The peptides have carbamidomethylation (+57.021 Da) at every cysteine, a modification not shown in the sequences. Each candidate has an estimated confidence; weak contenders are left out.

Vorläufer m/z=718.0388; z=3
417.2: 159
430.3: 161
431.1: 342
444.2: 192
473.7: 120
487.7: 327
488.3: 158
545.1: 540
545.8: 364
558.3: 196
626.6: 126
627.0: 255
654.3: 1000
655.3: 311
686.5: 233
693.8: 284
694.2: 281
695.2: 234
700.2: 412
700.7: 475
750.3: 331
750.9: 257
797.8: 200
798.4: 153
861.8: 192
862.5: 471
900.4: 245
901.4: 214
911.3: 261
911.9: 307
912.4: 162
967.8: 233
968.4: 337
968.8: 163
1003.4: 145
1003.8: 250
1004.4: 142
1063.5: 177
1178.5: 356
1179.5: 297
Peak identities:
mz,ion
545.1,b10^2
1178.5,y10
431.1,b8^2
968.4,b17^2
487.7,b9^2
911.9,b16^2
1179.5,y10 isotope
627.0,b11^2
1003.8,b18^2
900.4,y8
797.8,b14^2
558.3,y5
861.8,b15^2
1063.5,y9
430.3,y4
Proposed sequence: HVDHTTGLIDYDNLQVLAK
Chance of being right: 99%
Elemental formula: C95H150N26O31
Precursor error: -0.7 ppm
Cleavages seen: 9 of 18
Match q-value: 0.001
Source protein: Serine hydroxymethyltransferase, mitochondrial (SHM1, P37292)
Residues: 181-199
Organism: Saccharomyces cerevisiae
Measured neutral mass: 2151.095 Da
Specificity: one end was not made by the enzyme
Order not shown by the fragments: H1-L8, D12-L14

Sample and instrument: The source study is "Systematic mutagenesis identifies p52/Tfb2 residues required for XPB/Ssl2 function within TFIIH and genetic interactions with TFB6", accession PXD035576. Species: Saccharomyces cerevisiae. Sample conditions: material: Rad3-protein A immunoprecipitate (TFIIH) from whole-cell extract; medium: CSM minus leucine; extract: IgG pull-down, TEV elution, trypsin digest. Proteins were cut into peptides with trypsin. The peptides were measured on Orbitrap Eclipse. Expect fragment mass errors of up to 0.5 m/z.